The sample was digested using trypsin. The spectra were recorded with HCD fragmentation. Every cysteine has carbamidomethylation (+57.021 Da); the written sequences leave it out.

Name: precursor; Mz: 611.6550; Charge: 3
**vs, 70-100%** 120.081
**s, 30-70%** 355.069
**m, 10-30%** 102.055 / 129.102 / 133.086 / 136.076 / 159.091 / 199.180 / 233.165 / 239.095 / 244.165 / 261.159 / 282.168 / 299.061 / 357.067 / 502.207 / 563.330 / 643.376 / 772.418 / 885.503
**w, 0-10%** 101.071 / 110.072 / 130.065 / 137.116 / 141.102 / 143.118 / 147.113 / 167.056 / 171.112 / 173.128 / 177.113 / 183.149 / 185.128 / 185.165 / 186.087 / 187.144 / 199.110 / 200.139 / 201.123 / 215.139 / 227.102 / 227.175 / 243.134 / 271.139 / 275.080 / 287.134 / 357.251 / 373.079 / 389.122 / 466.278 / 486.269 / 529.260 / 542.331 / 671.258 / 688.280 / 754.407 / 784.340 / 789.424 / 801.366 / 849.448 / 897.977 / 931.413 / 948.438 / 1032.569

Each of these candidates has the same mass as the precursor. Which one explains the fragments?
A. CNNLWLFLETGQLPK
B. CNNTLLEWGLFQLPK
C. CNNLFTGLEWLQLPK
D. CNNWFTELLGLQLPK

The answer is A.

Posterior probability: 99%
Labelled peaks: y1 147.113 | y2 244.165 | y3 357.251 | y5 542.331 | y6 643.376 | y7 772.418 | y8 885.503 | y9 1032.569 | b2 275.080 | b3 389.122 | b4 502.207 | b5 688.280 | b6 801.366 | b7 948.438 | y1-H2O 129.102 | y7-H2O 754.407 | b5-NH3 671.258 | b6-NH3 784.340 | b7-NH3 931.413 | internal GQ 186.087 | internal LE-CO 215.139 | internal LF-CO 233.165 | internal LE 243.134 | internal LF 261.159 | internal TGQ 287.134 | imm. Q 101.071 | imm. E 102.055 | imm. F 120.081 | imm. W 159.091